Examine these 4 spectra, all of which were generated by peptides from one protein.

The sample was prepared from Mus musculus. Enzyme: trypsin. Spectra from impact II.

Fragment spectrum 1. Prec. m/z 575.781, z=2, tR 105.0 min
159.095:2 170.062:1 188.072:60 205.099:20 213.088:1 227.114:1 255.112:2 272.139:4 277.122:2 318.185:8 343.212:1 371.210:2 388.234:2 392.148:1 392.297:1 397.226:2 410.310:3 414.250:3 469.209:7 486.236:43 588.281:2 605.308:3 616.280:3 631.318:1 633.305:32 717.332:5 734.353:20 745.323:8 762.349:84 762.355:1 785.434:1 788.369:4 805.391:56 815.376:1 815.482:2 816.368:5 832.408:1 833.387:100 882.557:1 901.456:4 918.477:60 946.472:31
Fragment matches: {"y1 +W": 205.10, "y2 +I": 318.19, "b2 +RD": 272.14, "b3 +V": 371.21, "b4 +D": 486.24, "b5 +F": 633.31, "b6 +E": 762.35, "b7 +A": 833.39, "b8 +I": 946.47, "y6-H2O": 762.36, "b2-NH3": 255.11, "b4-NH3": 469.21, "b5-NH3": 616.28, "b6-NH3": 745.32, "b7-H2O": 815.38, "b7-NH3": 816.37, "a3": 343.21, "a5": 605.31, "a6": 734.35, "a7": 805.39, "a8": 918.48, "internal FE": 277.12, "internal DFE": 392.15, "Imm-W": 159.10}
Match: RDVDFEAIW
Confidence: 99%

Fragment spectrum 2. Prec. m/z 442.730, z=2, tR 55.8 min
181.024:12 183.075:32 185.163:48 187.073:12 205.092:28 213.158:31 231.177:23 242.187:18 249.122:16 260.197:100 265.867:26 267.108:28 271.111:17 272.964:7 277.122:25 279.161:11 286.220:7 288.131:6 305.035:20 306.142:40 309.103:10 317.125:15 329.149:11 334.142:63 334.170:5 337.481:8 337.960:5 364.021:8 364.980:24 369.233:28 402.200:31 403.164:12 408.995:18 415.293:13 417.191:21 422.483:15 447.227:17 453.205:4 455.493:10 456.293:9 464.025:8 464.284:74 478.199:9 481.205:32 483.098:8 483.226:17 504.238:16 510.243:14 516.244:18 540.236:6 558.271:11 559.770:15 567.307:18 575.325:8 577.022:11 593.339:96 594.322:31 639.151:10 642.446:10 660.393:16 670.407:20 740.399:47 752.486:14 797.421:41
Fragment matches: {"y2 +LK": 260.20, "y4 +GF": 464.28, "y5 +E": 593.34, "y6 +F": 740.40, "y7 +G": 797.42, "b5": 478.20, "y2-H2O": 242.19, "y5-H2O": 575.33, "b4-H2O": 403.16, "internal GFE": 334.14, "internal EGFL": 447.23, "internal FEGF": 481.21}
Match: SGFEGFLK
Confidence: 99%

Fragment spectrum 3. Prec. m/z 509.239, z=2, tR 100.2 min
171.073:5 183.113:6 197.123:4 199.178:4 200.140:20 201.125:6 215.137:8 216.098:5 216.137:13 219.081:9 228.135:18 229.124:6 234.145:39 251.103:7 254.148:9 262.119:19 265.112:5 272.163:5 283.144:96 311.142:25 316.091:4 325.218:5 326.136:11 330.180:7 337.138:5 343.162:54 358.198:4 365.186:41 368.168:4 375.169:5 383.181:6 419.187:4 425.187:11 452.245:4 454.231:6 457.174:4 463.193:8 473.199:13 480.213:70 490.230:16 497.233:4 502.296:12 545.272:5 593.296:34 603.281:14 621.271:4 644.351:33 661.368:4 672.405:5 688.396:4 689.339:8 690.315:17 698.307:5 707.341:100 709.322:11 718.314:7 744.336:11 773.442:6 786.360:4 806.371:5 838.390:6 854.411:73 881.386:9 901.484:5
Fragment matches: {"y2 +SK": 234.15, "y3 +M": 365.19, "y4 +D": 480.21, "y5 +I": 593.30, "y6 +N": 707.34, "y7 +F": 854.41, "b2 +YF": 311.14, "b3 +N": 425.19, "y2-H2O": 216.14, "y4-NH3": 463.19, "y6-H2O": 689.34, "y6-NH3": 690.32, "a2": 283.14, "internal NI-CO": 200.14, "internal MS": 219.08, "internal NI": 228.14, "internal FN": 262.12, "internal NID": 343.16, "internal FNID": 490.23}
Match: YFNIDMSK
Confidence: 99%

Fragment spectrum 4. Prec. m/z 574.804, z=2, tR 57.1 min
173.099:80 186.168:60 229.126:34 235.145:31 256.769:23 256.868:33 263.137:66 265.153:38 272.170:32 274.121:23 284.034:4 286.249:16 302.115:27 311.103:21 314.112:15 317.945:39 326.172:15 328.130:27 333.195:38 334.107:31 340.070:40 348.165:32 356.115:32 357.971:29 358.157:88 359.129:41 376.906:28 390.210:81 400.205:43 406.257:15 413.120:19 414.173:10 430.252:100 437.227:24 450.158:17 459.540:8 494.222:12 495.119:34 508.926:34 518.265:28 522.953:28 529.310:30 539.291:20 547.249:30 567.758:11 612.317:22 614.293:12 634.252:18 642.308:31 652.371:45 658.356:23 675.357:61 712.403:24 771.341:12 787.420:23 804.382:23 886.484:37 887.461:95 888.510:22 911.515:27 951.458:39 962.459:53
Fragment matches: {"y2 +WK": 333.20, "y3 +P": 430.25, "y4 +V": 529.31, "y5 +E": 658.36, "y7 +VE": 886.48, "b2 +VY": 263.14, "a2": 235.15}
Match: VYVEEVPWK
Confidence: 99%

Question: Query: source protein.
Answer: Uricase (Uox, P25688).

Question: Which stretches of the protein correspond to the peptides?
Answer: VYVEEVPWK (110-118), SGFEGFLK (168-175), RDVDFEAIW (202-210), YFNIDMSK (264-271).

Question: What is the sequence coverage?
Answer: They account for 34 of the protein's 303 residues (11%).